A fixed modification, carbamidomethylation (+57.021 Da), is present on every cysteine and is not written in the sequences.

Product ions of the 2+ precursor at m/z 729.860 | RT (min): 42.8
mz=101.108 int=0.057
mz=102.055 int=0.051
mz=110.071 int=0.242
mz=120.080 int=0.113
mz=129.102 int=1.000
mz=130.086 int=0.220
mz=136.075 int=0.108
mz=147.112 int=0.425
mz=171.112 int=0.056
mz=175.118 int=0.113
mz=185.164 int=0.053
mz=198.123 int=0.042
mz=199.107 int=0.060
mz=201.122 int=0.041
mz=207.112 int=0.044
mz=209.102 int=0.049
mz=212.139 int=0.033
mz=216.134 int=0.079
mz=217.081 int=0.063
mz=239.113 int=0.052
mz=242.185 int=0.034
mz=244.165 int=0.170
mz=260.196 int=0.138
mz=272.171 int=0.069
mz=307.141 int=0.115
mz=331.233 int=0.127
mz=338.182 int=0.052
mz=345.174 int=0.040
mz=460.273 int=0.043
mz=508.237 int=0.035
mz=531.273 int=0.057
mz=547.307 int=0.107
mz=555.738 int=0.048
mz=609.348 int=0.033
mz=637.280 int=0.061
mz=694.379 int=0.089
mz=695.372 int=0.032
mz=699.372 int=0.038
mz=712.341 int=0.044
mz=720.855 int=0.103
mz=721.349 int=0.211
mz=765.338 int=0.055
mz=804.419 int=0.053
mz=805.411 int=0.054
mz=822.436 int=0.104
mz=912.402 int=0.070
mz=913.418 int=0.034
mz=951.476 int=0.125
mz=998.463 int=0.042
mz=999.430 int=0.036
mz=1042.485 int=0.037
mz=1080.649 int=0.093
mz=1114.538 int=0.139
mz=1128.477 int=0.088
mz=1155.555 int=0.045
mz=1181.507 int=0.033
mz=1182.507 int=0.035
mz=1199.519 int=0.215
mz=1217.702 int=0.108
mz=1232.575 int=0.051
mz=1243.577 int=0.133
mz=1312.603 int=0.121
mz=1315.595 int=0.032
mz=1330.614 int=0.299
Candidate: KSEYEQFSEAIK (confidence 0.99)
Modified residues: none | Elemental formula: C65H99N15O23 | Theoretical neutral mass: 1457.7038 Da | Bonds covered: 11 of 11 | Protein: Talin-1 (A0A7M7H5R8) | Position in protein: 1437-1448 | Precursor neutral mass: 1457.705 Da | Residues whose order the peaks leave open: none
Ions assigned: y1 147.112, y2 260.196, y3 331.233, y4 460.273, y5 547.307, y6 694.379, y7 822.436, y8 951.476, y9 1114.538, y10 1243.577, y11 1330.614, b2 216.134, b3 345.174, b4 508.237, b5 637.280, b6 765.338, b7 912.402, b8 999.430, b9 1128.477, b10 1199.519, b11 1312.603, y1-H2O 129.102, y1-NH3 130.086, y2-H2O 242.185, y7-H2O 804.419, y7-NH3 805.411, b2-H2O 198.123, b2-NH3 199.107, b9-H2O++ 555.738, b10-H2O 1181.507, a1 101.108, prec-H2O++ 720.855, prec-NH3++ 721.349, SE internal 217.081, imm(E) 102.055, imm(F) 120.080, imm(Y) 136.075, b10-H2O M+1 1182.507

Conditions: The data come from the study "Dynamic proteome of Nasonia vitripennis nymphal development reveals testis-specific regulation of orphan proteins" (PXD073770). This sample is of Nasonia vitripennis origin. Cleavage enzyme: trypsin. Acquired on Q Exactive HF.